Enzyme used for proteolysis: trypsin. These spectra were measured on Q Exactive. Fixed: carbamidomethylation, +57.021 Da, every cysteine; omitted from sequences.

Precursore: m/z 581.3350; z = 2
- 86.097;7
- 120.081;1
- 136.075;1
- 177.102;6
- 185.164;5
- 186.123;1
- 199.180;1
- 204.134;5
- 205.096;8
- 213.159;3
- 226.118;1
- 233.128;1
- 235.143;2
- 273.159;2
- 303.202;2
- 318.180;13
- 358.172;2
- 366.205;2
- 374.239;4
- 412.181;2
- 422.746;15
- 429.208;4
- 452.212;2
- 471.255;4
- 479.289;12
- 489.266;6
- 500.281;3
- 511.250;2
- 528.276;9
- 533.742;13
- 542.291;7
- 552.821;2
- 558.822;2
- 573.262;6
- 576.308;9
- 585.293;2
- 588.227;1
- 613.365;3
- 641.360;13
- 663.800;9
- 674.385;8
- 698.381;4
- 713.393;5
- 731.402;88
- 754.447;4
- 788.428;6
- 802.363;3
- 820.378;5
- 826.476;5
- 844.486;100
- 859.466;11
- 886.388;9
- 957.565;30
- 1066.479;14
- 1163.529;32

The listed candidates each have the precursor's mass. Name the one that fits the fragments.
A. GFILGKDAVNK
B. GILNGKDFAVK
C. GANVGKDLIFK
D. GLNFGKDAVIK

GFILGKDAVNK (A).

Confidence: 99%
Explained peaks: 86.097 imm L/I; 120.081 imm F; 177.102 a2; 186.123 GK internal; 205.096 b2; 318.180 b3; 366.205 b7++; 422.746 y8++; 479.289 y9++; 528.276 y5-H2O; 552.821 y10++; 674.385 y6; 713.393 b7-H2O; 731.402 b7; 826.476 y8-H2O; 844.486 y8; 957.565 y9